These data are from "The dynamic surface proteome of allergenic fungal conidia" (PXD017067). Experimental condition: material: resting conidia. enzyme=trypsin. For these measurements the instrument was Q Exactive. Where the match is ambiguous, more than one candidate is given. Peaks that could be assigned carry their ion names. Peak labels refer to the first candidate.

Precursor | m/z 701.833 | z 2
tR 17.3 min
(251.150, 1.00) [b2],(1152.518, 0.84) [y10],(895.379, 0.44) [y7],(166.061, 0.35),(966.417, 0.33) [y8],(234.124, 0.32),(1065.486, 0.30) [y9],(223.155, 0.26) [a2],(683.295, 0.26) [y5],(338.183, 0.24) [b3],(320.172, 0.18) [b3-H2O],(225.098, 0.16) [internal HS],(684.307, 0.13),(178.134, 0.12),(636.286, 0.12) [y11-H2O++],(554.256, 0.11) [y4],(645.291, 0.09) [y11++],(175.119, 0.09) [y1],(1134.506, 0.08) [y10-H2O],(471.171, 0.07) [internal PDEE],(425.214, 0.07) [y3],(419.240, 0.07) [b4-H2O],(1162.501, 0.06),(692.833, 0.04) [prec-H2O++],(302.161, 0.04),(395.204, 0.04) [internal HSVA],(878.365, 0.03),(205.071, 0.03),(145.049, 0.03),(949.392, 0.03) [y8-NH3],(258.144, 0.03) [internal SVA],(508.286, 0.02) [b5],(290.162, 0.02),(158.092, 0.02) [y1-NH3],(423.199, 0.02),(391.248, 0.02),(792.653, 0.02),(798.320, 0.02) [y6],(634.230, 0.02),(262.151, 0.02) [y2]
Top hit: LHSVAPDEEYSR (confidence 0.99)
Modifications: none
Chemical formula: C60H91N17O22
Calculated mass: 1401.6525 Da
Protein match: Glycosyl hydrolase, putative (AFUA_2G00680, Q4WIT8)
Position in protein: 314-325
Precursor neutral mass: 1401.651 Da
Specificity: one end was not made by the enzyme
Order not shown by the fragments: none